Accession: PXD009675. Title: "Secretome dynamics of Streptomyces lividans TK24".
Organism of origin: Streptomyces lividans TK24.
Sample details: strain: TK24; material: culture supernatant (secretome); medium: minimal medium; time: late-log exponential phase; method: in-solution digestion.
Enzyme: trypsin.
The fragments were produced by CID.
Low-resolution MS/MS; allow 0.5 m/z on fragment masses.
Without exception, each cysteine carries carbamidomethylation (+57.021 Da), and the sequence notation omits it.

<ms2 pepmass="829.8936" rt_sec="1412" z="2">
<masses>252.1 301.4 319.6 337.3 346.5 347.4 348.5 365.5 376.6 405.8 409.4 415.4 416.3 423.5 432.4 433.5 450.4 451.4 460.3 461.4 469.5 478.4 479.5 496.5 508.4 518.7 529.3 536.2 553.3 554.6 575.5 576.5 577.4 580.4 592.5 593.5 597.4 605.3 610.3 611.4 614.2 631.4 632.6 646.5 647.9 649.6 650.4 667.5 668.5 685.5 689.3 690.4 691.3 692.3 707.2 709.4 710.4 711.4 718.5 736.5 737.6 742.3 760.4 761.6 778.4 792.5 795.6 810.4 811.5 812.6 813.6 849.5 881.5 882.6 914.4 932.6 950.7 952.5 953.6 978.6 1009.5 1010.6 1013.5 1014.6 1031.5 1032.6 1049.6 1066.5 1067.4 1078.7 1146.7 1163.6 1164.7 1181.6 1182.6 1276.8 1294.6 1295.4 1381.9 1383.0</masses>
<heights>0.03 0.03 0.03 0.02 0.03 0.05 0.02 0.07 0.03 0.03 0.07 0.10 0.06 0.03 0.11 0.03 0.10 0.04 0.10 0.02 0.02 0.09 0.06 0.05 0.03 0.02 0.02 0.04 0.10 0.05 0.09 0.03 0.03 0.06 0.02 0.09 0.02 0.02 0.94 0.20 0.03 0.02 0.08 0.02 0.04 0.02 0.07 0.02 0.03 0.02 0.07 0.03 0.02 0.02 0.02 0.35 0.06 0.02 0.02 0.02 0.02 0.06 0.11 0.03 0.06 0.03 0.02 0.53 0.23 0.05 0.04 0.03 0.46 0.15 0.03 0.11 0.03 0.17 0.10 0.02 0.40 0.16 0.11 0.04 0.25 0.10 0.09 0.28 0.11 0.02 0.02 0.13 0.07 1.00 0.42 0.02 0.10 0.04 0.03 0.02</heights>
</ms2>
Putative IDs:
- GGYSLN(+0.98)GGAATVGGSSFR (confident)
Mods: deamidation on N6
Formula: C70H107N21O26
Monoisotopic mass: 1657.7696 Da
Matched intensity: 76%
Source protein: Htaa domain-containing protein (SLIV_26365, A0ABM5R6R1)
Location: 57-74
Observed mass: 1657.773 Da
Order not fixed by the main ion series: G1-S4, S15-R18
Fragment matches: 432.4 y9-18^2+, 450.4 a5, 460.3 b5-18, 461.4 b5-18 isotope, 478.4 b5 or y4-18, 553.3 y5, 610.3 y6, 611.4 y6 isotope, 650.4 b7, 689.3 b8-18, 709.4 y7, 710.4 y7 isotope, 760.4 b9-18, 761.6 b9-18 isotope, 778.4 b9, 810.4 y8, 811.5 y8 isotope, 849.5 b10, 881.5 y9, 882.6 y9 isotope, 932.6 b11-18, 952.5 y10, 953.6 y10 isotope, 1009.5 y11, 1010.6 y11 isotope, 1031.5 b12-18, 1032.6 b12-18 isotope, 1049.6 b12, 1066.5 y12, 1067.4 y12 isotope, 1163.6 b14, 1164.7 b14 isotope, 1181.6 y13, 1182.6 y13 isotope, 1294.6 y14, 1295.4 y14 isotope